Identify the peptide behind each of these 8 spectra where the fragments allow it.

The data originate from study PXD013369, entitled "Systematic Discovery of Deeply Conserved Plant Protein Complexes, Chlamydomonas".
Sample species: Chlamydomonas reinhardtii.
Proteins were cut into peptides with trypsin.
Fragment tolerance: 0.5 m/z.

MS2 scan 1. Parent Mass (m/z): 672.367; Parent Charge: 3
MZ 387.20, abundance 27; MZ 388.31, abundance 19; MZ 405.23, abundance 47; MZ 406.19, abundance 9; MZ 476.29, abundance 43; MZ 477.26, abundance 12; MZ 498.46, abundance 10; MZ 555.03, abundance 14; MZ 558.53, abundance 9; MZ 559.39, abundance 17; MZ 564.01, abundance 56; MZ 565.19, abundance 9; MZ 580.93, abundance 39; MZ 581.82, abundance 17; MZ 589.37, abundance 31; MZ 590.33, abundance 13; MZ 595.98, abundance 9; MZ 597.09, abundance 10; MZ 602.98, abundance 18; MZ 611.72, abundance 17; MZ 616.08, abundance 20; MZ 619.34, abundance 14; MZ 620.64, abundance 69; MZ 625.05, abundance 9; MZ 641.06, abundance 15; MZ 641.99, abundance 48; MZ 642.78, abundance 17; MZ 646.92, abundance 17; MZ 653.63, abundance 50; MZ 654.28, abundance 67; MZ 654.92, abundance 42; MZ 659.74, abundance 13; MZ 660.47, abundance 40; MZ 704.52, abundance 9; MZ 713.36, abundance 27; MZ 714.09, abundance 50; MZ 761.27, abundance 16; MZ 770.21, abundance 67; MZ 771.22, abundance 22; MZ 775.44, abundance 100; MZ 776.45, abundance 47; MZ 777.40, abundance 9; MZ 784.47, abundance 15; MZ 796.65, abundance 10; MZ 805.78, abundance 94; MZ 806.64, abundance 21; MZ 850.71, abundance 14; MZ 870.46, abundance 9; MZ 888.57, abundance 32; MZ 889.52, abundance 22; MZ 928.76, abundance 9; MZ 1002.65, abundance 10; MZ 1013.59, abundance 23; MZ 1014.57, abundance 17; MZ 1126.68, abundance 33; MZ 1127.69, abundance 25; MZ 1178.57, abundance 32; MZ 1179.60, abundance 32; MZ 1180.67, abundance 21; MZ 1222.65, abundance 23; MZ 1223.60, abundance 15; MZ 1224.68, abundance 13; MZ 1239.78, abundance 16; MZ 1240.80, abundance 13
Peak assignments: 405.23 [y3], 476.29 [y4], 589.37 [y5], 775.44 [y6], 888.57 [y7], 616.08 [y10(2+)], 850.71 [y14(2+)], 928.76 [y16(2+)], 784.47 [b8], 1013.59 [b10], 1126.68 [b11], 564.01 [b11(2+)], 1239.78 [b12], 620.64 [b12(2+)], 713.36 [b13(2+)], 770.21 [b14(2+)], 805.78 [b15(2+)], 387.20 [y3-H2O], 498.46 [b10-H2O(2+)], 555.03 [b11-H2O(2+)], 704.52 [b13-H2O(2+)], 796.65 [b15-H2O(2+)], 870.46 [y7-H2O or b16(2+)], 406.19 [y3 13C], 477.26 [y4 13C], 590.33 [y5 13C], 776.45 [y6 13C], 889.52 [y7 13C], 1014.57 [b10 13C], 1127.69 [b11 13C], 1240.80 [b12 13C]
Peptide candidates:
* GTGVQDLLTQLLWLAEEK isolated at M+1 (prob. 99%)
Matched intensity: 55%
Protein's organism: Chlamydomonas reinhardtii

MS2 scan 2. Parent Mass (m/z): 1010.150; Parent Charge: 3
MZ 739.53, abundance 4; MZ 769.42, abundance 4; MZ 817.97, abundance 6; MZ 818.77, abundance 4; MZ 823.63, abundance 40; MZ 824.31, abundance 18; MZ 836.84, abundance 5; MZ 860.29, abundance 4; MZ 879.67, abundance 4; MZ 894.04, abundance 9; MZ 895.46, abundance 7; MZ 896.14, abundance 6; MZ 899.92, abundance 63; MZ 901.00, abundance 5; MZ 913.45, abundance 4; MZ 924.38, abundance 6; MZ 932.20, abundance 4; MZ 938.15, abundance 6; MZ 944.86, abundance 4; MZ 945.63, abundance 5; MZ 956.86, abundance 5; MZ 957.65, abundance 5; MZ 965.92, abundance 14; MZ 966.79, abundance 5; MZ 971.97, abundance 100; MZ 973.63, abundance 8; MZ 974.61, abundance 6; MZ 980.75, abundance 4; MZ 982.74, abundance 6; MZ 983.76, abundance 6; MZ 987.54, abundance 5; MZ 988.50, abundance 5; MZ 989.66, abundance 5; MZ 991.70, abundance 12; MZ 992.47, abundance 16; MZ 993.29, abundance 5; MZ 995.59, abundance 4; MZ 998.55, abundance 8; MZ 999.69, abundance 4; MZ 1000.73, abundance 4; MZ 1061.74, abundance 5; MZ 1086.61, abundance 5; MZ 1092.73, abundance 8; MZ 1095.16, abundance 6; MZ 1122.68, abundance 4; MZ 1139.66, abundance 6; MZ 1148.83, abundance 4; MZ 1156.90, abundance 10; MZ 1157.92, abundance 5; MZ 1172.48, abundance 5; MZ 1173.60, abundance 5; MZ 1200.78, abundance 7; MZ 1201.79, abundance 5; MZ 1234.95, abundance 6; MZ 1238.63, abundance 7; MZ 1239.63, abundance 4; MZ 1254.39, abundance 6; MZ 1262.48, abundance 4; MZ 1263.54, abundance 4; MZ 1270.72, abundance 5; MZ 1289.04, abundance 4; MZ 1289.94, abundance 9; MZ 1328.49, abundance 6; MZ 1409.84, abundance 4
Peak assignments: 1156.90 [y20(2+)], 823.63 [y21(3+)], 971.97 [y25(3+)], 992.47 [b8], 1139.66 [b9], 1238.63 [b10], 1409.84 [b12], 991.70 [b17(2+)], 899.92 [y23(3+) or y8], 965.92 [y25-H2O(3+) or y25-NH3(3+)], 993.29 [b8 13C], 1239.63 [b10 13C]
Peptide candidates:
* DTDLDREFFVGNWNQSGFLAEGRPTR isolated at M+1 (prob. 75%)

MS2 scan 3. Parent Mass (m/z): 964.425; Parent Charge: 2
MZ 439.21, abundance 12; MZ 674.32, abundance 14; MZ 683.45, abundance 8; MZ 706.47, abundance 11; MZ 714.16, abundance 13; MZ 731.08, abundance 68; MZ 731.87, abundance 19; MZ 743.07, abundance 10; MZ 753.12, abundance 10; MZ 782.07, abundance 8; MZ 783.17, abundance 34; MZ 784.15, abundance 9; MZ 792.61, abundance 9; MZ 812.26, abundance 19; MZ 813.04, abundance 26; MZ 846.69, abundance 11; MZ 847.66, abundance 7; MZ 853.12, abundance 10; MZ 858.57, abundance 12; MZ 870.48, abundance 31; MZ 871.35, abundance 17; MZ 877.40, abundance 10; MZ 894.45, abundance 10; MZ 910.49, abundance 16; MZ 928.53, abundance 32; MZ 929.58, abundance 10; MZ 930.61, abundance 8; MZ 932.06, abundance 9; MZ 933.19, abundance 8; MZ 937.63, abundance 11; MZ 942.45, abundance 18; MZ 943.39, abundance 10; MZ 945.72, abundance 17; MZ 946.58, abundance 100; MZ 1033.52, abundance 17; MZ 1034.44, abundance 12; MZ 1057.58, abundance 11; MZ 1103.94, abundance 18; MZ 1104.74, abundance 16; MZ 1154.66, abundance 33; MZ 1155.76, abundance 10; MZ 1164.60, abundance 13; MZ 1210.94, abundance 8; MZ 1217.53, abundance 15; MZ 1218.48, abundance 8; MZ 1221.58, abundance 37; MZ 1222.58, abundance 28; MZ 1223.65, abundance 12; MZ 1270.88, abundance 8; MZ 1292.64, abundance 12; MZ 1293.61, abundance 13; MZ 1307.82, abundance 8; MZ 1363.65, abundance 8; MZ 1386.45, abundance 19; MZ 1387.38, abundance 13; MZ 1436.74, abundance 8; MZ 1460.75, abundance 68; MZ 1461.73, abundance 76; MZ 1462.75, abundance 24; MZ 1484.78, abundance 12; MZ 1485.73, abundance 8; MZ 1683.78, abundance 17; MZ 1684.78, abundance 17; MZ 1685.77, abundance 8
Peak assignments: 870.48 [y7], 1033.52 [y8], 1164.60 [y9], 1221.58 [y10], 1292.64 [y11], 1363.65 [y12], 1460.75 [y13], 731.08 [y13(2+)], 706.47 [b7], 894.45 [b9], 1057.58 [b10], 1683.78 [b15], 871.35 [y7 13C], 1034.44 [y8 13C], 1222.58 [y10 13C], 1461.73 [y13 13C], 1684.78 [b15 13C]
Peptide candidates:
* VGFYPAAGMYSYTC(cam)DPK isolated at M+1 (prob. 99%)
Matched intensity: 39%
Protein's organism: Chlamydomonas reinhardtii

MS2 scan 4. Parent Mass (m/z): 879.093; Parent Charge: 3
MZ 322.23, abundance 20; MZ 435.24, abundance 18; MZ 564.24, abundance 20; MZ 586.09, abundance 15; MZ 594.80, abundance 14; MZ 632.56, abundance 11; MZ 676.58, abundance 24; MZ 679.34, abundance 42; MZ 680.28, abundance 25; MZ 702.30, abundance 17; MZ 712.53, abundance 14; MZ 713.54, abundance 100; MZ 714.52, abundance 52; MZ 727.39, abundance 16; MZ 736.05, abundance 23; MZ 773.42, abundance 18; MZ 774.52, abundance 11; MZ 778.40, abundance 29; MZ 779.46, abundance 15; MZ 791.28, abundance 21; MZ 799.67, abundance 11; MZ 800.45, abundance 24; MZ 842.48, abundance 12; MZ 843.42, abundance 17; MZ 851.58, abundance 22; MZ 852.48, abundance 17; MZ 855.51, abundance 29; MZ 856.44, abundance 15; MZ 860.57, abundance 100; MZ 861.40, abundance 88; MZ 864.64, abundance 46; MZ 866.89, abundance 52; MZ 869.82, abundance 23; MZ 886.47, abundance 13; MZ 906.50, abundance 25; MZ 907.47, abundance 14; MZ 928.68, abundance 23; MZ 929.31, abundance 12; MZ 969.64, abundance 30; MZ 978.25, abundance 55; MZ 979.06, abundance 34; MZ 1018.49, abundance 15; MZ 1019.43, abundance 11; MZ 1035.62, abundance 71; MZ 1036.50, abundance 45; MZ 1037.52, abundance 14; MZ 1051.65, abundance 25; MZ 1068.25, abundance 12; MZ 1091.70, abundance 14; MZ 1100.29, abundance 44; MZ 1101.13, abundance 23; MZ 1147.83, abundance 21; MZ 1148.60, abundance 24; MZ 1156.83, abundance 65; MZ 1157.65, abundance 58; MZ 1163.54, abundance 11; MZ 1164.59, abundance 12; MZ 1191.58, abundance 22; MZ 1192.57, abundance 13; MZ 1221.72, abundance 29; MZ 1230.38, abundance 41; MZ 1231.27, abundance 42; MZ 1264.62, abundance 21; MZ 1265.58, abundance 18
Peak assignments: 322.23 [y2], 435.24 [y3], 564.24 [y4], 679.34 [y5], 778.40 [y6], 906.50 [y7], 1163.54 [y9], 1264.62 [y10], 727.39 [b7], 855.51 [b8], 1018.49 [b9], 736.05 [b13(2+)], 864.64 [b15(2+)], 928.68 [b16(2+)], 978.25 [b17(2+)], 1100.29 [b19(2+)], 1156.83 [b20(2+)], 1230.38 [b21(2+)], 594.80 [b11-H2O(2+)], 676.58 [b12-H2O(2+)], 1035.62 [y8 or b18(2+)], 779.46 [y6 13C], 856.44 [b8 13C], 907.47 [y7 13C], 1019.43 [b9 13C], 1265.58 [y10 13C]
Peptide candidates:
* RAQTAQAQYSTYTQEQVDEIFR isolated at M+2 (prob. 95%)
Matched intensity: 40%

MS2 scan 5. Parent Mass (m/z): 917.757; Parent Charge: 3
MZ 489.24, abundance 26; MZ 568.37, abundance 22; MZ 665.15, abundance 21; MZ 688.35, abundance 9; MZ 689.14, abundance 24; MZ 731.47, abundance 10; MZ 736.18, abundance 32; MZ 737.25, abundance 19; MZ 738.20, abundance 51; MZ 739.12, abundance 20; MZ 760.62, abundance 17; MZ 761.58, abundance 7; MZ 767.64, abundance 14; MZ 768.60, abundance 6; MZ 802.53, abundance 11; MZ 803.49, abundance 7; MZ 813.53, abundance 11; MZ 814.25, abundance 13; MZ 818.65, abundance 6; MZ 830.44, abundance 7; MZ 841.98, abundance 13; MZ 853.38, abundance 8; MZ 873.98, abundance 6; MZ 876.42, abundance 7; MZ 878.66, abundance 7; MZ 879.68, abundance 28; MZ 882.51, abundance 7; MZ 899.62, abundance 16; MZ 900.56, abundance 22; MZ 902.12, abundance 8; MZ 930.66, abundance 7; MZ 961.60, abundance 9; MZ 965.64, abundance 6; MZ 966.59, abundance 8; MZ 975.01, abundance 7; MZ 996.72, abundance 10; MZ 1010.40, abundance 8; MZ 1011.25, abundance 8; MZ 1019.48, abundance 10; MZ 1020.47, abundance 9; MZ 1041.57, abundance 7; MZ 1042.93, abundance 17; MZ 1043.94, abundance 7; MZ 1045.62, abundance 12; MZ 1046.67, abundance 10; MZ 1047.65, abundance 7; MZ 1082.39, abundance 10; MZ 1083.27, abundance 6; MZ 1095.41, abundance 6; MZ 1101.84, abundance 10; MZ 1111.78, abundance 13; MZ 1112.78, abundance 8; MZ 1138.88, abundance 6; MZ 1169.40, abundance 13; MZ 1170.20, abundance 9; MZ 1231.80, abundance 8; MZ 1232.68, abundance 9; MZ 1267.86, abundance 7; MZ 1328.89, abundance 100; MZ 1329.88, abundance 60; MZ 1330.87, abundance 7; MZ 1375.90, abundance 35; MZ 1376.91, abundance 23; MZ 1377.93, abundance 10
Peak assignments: 731.47 [y7], 802.53 [y8], 930.66 [y9], 1045.62 [y10], 1231.80 [y11], 738.20 [y13(2+)], 1111.78 [y20(2+)], 1169.40 [y21(2+)], 830.44 [b8], 760.62 [b14(2+)], 853.38 [b15(2+)], 975.01 [b17(2+)], 1010.40 [b18(2+)], 803.49 [y8 13C], 1046.67 [y10 13C]
Peptide candidates:
* DLGKDGEDKEGMEDWDQATLEAAVK isolated at M+1 (prob. 99%)
Matched intensity: 20%
Protein's organism: Chlamydomonas reinhardtii

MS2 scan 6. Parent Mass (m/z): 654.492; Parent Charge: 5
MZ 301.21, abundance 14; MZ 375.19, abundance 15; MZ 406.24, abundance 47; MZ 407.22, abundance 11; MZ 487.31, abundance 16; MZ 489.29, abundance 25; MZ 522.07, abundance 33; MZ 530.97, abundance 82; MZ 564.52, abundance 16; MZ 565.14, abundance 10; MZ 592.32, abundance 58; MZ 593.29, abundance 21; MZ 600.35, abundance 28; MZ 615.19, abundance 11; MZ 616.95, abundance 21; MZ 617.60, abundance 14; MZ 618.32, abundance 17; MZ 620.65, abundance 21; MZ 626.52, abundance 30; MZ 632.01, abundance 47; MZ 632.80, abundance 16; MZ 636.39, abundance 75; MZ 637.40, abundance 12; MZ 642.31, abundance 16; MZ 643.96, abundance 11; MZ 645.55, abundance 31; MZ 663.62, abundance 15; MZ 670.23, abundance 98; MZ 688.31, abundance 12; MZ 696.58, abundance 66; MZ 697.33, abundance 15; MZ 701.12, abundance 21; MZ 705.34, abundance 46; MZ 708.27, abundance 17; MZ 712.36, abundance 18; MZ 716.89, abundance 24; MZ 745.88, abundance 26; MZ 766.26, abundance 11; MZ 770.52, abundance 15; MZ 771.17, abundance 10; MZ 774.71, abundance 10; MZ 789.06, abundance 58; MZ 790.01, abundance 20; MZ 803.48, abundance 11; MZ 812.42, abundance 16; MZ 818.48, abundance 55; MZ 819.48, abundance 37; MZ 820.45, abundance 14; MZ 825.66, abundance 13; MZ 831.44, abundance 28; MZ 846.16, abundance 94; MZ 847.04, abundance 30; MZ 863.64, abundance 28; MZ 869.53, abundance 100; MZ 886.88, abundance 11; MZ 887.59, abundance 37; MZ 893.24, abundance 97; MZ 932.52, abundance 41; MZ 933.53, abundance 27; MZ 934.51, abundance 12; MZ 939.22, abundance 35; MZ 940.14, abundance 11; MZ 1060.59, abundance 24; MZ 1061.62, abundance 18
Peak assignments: 406.24 [y3], 592.32 [y4], 632.01 [y12(2+)], 789.06 [b15(2+)], 846.16 [b16(2+)], 939.22 [b17(2+)], 407.22 [y3 13C], 593.29 [y4 13C]
Peptide candidates:
* ATVSGDHWDHGLNGENWEGKDGAGNAWVC(cam)K isolated at M+1 (prob. 80%)

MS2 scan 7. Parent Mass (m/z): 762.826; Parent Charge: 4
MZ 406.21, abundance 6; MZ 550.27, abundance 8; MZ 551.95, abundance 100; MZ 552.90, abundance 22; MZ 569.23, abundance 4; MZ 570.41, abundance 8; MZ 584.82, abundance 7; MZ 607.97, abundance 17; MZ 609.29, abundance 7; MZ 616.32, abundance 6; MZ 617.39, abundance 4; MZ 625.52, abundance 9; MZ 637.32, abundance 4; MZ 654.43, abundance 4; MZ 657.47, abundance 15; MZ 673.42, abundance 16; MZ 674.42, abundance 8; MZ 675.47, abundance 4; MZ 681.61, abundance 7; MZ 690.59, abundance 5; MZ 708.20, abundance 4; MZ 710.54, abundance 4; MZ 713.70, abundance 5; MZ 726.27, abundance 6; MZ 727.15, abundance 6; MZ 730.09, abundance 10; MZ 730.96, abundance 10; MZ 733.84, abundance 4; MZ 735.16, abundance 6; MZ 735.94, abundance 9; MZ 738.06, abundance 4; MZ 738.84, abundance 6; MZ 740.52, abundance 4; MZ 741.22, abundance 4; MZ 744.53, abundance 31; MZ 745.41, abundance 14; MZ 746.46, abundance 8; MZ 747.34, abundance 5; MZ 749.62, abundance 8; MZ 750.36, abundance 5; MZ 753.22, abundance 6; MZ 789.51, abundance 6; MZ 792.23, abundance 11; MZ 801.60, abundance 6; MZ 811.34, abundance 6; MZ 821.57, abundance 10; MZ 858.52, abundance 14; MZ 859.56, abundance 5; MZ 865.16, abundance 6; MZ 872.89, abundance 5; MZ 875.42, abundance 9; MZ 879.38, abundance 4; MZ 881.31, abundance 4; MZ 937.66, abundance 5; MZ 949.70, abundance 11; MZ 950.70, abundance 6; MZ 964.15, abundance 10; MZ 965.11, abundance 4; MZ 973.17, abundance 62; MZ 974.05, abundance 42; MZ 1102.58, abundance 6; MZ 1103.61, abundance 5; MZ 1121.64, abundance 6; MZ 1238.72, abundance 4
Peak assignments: 406.21 [y4], 616.32 [y6], 673.42 [y7], 744.53 [y8], 801.60 [y9], 858.52 [y10], 1102.58 [y12], 551.95 [y12(2+)], 789.51 [y17(2+)], 949.70 [y28(3+)], 821.57 [b15(2+)], 865.16 [b16(2+)], 973.17 [b18(2+)], 657.47 [b7-H2O], 964.15 [b18-H2O(2+)], 674.42 [y7 13C], 745.41 [y8 13C], 859.56 [y10 13C], 1103.61 [y12 13C]
Peptide candidates:
* TVC(cam)DAAGC(cam)VKDEYGDSTDPM(ox)GGAGPISGDK isolated at M+2 (prob. 90%)
Matched intensity: 51%
Protein's organism: Chlamydomonas reinhardtii

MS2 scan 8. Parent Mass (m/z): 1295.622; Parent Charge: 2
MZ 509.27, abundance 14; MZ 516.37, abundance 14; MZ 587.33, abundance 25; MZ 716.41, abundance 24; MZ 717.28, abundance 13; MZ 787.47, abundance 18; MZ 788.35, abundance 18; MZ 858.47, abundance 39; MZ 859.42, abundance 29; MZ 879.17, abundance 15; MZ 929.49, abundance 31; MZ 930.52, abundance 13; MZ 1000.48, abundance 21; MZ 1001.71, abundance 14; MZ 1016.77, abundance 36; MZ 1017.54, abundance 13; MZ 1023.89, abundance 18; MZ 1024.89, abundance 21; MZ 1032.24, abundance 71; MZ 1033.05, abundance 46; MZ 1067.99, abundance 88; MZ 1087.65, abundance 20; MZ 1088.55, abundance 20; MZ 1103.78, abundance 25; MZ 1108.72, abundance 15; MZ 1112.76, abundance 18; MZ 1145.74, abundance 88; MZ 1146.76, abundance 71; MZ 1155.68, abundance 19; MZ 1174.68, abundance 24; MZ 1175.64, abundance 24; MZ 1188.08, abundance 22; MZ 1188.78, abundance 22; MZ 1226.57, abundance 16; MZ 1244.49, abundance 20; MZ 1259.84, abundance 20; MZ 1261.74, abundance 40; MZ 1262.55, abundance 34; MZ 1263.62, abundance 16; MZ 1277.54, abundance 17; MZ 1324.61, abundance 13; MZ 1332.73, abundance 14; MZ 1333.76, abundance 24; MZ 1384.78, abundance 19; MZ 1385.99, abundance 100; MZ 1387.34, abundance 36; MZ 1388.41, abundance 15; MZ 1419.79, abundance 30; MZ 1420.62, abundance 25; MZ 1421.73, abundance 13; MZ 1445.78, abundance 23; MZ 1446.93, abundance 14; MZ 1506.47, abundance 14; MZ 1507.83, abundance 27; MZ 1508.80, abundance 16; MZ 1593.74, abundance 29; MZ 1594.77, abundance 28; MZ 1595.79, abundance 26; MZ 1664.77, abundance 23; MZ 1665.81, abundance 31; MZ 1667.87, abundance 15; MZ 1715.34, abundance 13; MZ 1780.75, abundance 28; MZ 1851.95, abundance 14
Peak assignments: 516.37 [y6], 587.33 [y7], 716.41 [y8], 787.47 [y9], 858.47 [y10], 929.49 [y11], 1000.48 [y12], 1087.65 [y13], 1174.68 [y14], 1261.74 [y15], 1332.73 [y16], 1419.79 [y17], 1593.74 [y19], 1664.77 [y20], 1032.24 [y24(2+)], 1188.08 [y28(2+)], 509.27 [b6-H2O], 717.28 [y8 13C], 930.52 [y11 13C], 1262.55 [y15 13C], 1420.62 [y17 13C], 1594.77 [y19 13C]
Peptide candidates:
* LTGLAAPDADASSSASSSAAAAEAAAAAGR isolated at M+1 (prob. 99%)
Matched intensity: 34%
Protein's organism: Chlamydomonas reinhardtii